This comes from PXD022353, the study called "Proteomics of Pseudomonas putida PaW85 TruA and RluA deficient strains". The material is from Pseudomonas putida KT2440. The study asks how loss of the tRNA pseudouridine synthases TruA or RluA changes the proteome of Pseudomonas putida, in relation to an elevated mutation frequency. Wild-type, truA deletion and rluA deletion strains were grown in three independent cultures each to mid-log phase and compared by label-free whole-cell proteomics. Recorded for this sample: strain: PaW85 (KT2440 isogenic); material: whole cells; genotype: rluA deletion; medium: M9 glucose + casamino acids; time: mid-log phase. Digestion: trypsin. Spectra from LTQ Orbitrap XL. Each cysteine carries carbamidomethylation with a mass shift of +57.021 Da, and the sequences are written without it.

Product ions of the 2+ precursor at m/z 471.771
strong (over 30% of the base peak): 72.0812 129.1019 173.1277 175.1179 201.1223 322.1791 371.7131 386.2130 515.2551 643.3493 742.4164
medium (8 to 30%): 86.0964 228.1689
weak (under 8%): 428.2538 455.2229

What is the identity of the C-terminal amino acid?
R, that is, arginine.

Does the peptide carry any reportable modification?
No, none.

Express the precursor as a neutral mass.
941.527 Da, where the mass equals 2 times (m/z − 1.00728).

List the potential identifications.
- SLVKEPNR (99%)

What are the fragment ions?
72.0812 (Imm-V) | 86.0964 (Imm-L/I) | 173.1277 (a2) | 175.1179 (y1) | 201.1223 (b2) | 228.1689 (VK internal) | 322.1791 (y5++) | 371.7131 (y6++) | 386.2130 (y3) | 428.2538 (y7++) | 515.2551 (y4) | 643.3493 (y5) | 742.4164 (y6)

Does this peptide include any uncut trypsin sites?
Yes, 1; the enzyme did not cut after K4.

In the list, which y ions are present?
y1, y3, y4, y5, y6 and y7.

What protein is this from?
2-oxoglutarate dehydrogenase E1 component (sucA, Q88FA9), residues 528 to 535.